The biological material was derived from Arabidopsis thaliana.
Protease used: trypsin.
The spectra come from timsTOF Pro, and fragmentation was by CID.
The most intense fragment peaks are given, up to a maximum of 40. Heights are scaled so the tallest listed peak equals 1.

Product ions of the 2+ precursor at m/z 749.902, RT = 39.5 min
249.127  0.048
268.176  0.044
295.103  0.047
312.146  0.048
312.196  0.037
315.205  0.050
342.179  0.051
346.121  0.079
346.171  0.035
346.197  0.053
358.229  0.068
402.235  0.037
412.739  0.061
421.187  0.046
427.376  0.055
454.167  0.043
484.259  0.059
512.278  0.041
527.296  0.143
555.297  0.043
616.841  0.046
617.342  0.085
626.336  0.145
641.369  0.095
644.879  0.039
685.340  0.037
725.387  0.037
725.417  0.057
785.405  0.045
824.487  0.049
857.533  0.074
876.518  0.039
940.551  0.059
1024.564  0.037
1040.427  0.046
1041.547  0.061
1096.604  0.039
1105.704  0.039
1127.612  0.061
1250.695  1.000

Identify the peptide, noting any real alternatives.
TFPITDVVAAHEAK (confidence 0.99)

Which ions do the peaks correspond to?
249.127 is b2+, 312.196 is int. PIT, 412.739 is y8++, 484.259 is y4+, 555.297 is y5+, 616.841 is y12-H2O++, 617.342 is y12-NH3++, 626.336 is y6+, 824.487 is y8+, 1250.695 is y12+